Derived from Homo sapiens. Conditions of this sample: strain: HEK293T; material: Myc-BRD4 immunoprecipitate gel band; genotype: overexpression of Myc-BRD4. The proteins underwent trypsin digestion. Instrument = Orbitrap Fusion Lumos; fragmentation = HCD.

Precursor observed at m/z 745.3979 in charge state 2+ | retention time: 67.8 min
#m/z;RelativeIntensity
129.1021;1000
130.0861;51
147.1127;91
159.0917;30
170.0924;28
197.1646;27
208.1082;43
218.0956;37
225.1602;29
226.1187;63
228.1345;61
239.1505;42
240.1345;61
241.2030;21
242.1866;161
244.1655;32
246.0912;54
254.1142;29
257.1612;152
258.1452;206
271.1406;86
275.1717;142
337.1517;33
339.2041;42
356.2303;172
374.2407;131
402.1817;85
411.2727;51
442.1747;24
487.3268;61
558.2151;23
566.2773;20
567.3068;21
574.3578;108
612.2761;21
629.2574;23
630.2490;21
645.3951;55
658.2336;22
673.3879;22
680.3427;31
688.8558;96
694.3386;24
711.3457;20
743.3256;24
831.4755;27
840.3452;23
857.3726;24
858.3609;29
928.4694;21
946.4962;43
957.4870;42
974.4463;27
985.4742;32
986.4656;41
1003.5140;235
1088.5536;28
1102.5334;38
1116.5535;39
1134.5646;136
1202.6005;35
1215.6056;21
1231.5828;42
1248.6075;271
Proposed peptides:
#1 IKNMGS(+27.99)WASLVQK, probability 90%
PTMs: formylation on S6 | Molecular formula: C66H108N18O19S | Calculated mass: 1488.7759 Da | Error: +3.6 ppm | Explained intensity: 75% | Cleavages seen: 12 of 12 | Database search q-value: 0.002 | From protein: Bromodomain-containing protein 4 (BRD4, O60885) | Protein positions: 1196-1208 | Neutral mass: 1488.781 Da
Annotation:
  147.1127 y1
  275.1717 y2
  374.2407 y3
  487.3268 y4
  574.3578 y5
  645.3951 y6
  831.4755 y7
  946.4962 y8
  1003.5140 y9
  1134.5646 y10
  1248.6075 y11
  688.8558 y12^2
  242.1866 b2
  356.2303 b3
  1116.5535 b10
  129.1021 y1-H2O
  130.0861 y1-NH3
  257.1612 y2-H2O
  258.1452 y2-NH3
  1231.5828 y11-NH3
  680.3427 y12-NH3^2
  225.1602 b2-NH3
  339.2041 b3-NH3
  1088.5536 a10
  218.0956 int. NM-CO
  228.1345 int. VQ
  246.0912 int. NM
  159.0917 imm W